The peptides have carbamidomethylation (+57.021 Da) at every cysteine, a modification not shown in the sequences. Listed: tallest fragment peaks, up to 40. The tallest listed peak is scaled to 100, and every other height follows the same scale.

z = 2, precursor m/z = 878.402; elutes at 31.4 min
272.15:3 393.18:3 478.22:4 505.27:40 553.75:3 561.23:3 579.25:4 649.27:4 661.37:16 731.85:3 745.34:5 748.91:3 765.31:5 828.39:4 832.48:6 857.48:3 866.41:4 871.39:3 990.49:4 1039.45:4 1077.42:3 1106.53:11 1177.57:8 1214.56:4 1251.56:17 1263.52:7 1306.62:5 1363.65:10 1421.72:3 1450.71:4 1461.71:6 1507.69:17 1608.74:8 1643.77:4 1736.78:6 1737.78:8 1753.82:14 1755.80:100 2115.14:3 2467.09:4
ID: TFGSGEADCGLRPLFE 99%
Mods: only the fixed ones; Calculated mass: 1754.7934 Da; Backbone bonds with an ion: 9 of 15; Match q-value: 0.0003; Protein match: Prothrombin (F2, P00734); Residues: 328-343; Species: Homo sapiens; Peptide ends: one end was not made by the enzyme; Order not fixed by the main ion series: T1-F2, G3-S4, C9-L11, P13-F15
Annotated peaks: 393.18 b4; 505.27 y4; 561.23 b6-H2O; 579.25 b6; 661.37 y5; 745.34 y14-H2O 2+; 765.31 b8; 1077.42 b11-H2O; 1106.53 y9; 1177.57 y10; 1251.56 b12; 1306.62 y11; 1363.65 y12; 1507.69 y14; 1608.74 b15; 1755.80 prec

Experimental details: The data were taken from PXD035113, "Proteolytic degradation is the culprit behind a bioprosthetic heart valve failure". Sample: Homo sapiens. Digest: trypsin. Instrument | maXis.